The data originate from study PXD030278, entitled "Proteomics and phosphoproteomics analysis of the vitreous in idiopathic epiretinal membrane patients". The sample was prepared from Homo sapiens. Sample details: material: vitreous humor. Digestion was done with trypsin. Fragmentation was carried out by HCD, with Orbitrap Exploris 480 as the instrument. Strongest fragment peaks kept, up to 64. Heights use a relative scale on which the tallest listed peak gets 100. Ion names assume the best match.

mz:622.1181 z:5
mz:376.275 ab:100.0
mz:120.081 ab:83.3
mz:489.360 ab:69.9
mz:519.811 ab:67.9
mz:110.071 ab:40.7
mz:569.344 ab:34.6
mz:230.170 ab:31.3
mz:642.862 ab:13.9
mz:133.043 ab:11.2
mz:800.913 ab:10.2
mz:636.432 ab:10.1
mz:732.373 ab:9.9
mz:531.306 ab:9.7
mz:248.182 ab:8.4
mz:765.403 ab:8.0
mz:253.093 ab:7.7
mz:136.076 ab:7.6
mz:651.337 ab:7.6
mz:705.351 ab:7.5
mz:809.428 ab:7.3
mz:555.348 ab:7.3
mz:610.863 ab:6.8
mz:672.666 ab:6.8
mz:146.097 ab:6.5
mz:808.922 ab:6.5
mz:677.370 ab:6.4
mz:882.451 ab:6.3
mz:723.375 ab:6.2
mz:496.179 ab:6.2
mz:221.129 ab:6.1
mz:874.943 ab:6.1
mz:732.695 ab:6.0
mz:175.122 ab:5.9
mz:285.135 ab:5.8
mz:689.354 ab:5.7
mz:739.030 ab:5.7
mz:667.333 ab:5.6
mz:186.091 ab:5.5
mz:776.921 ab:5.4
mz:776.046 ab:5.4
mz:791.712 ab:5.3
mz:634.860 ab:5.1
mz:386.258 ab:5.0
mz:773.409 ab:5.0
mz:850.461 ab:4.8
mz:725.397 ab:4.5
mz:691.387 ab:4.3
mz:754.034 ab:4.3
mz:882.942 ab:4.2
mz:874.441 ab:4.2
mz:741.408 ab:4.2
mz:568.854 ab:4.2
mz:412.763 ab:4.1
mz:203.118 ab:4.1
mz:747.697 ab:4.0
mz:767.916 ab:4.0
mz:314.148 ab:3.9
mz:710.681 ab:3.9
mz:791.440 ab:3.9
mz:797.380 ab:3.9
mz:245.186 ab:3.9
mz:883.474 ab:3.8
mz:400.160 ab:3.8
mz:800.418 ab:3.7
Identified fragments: no ion series assigned
Leading candidate: unidentified
Neutral mass: 3105.554 Da